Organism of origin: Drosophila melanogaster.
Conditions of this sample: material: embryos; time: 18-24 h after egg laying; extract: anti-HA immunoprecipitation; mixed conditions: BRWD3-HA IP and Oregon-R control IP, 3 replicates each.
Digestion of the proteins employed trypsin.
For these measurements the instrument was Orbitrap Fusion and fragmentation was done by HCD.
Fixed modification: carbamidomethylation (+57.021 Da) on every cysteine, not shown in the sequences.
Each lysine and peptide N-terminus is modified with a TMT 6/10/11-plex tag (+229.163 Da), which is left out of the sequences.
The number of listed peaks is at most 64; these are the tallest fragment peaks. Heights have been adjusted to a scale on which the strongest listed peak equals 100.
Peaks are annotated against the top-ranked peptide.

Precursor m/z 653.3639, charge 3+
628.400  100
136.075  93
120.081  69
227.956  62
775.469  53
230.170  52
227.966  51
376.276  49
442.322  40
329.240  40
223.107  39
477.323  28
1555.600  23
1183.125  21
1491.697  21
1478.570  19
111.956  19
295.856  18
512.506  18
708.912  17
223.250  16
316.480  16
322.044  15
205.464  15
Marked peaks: y1 at 376.276, y2 at 477.323, b1 at 329.240, b2 at 442.322, b3 at 628.400, b4 at 775.469, immonium F at 120.081, immonium Y at 136.075, intact tag at 230.170
Match: VLWFLSYDNNTK, probability 0.99
Elemental formula: C87[13C]8H142N18[15N]2O24
Precursor error: -0.8 ppm
Backbone bonds with an ion: 6 of 11
Protein's organism: Drosophila melanogaster